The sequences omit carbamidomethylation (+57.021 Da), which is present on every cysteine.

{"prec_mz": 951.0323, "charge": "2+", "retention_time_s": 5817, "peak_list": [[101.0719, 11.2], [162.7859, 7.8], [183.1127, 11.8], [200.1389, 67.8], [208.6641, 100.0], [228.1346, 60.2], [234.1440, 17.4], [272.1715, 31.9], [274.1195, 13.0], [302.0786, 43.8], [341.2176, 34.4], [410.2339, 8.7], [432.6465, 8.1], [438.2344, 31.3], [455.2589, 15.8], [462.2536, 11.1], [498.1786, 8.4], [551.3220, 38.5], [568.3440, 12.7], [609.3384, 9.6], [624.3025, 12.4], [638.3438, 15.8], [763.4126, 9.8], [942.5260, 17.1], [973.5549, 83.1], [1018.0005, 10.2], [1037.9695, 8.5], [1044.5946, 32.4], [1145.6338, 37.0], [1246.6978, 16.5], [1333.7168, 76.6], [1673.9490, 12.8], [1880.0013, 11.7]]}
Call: QVLNLSTTAPLSTIDISK (high, 99%)
Formula: C83H145N21O29
Precursor mass error: -0.9 ppm
Protein match: Peptide ABC transporter substrate-binding protein (BSQ49_02080, A0A3S6QMC4)
Residues: 32-49
Organism: Liquorilactobacillus hordei
Observed mass: 1900.050 Da
Stretches of unproven order: Q1-V2, P10-L11, S12-I14, D15-I16, S17-K18
Interpreted peaks: 101.07 [a1], 200.14 [a2], 228.13 [b2], 234.14 [y2], 341.22 [b3], 438.23 [b4-NH3], 455.26 [b4], 462.25 [y4], 551.32 [b5-NH3], 568.34 [b5], 638.34 [b6-NH3], 763.41 [y7], 942.53 [p-NH3(2+)], 973.55 [y9], 1044.59 [y10], 1145.63 [y11], 1246.70 [y12], 1333.72 [y13], 1673.95 [y16]

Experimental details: Digestion of the proteins employed trypsin. Fragmentation was carried out by HCD, with Q Exactive HF as the instrument.